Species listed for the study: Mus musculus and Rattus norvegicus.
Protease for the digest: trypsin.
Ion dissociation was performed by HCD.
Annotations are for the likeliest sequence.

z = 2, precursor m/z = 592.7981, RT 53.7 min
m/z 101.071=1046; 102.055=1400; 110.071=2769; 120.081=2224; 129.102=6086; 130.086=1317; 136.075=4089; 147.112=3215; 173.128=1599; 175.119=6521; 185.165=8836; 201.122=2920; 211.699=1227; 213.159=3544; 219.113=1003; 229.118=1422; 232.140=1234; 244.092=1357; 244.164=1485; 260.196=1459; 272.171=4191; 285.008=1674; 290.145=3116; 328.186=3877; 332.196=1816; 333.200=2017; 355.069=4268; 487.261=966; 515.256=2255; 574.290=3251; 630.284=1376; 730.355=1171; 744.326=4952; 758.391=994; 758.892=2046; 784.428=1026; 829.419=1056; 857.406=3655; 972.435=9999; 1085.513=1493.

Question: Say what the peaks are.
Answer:
- y1 +R, 175.119
- y2 +P, 272.171
- y4 +NE, 515.256
- y5 +D, 630.284
- y6 +N, 744.326
- y7 +I, 857.406
- y8 +D, 972.435
- y9 +L, 1085.513
- b2 +VL, 213.159
- b3 +D, 328.186
- a2, 185.165
- internal LD-CO, 201.122
- internal LD, 229.118
- internal NE, 244.092
- E immonium, 102.055

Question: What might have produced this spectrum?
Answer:
1. VLDINDNEPR (99%)

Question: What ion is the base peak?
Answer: Ion y8 is the peak at m/z 972.435: the last 8 residues (DINDNEPR), charge 1+.

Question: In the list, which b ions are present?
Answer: b2 and b3.

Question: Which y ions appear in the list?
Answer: y1, y2, y4, y5, y6, y7, y8 and y9.

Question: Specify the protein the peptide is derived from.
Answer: Cadherin 19, type 2 (Cdh19, E9Q3A7, Mus musculus), residues 136 to 145.